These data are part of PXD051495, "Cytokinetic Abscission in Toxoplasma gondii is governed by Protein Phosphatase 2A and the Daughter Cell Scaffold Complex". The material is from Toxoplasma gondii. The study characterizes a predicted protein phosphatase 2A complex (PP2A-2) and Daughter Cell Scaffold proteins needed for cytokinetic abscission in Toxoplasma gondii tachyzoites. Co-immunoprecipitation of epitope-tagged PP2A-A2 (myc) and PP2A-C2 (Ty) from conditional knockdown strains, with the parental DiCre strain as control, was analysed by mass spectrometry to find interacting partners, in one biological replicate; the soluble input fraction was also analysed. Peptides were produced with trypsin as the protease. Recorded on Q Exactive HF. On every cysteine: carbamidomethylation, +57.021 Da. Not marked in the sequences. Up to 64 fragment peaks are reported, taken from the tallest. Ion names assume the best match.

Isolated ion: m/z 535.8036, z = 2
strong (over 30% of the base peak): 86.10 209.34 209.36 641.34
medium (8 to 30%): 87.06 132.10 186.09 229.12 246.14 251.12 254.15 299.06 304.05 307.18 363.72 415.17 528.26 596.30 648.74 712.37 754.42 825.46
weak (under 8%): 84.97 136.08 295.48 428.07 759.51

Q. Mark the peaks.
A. {"132.10": "y_1 +L", "246.14": "y_2 +N", "415.17": "b_4", "528.26": "b_5 +I", "641.34": "b_6 +L", "754.42": "b_7 +L", "825.46": "b_8 +A", "229.12": "y_2-NH3", "186.09": "internal-AN", "86.10": "imm(L/I)", "87.06": "imm(N)", "136.08": "imm(Y)"}

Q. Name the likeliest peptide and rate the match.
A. YGHGILLANL
Match probability: 99%

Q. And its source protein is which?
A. Kelch repeat and K+ channel tetramerisation domain containing protein (TGME49_262150, S8F4L7), residues 809 to 818.

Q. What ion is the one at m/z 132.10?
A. m/z 132.10 is y_1: the last residue (L), charge 1+.

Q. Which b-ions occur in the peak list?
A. b4, b5, b6, b7 and b8.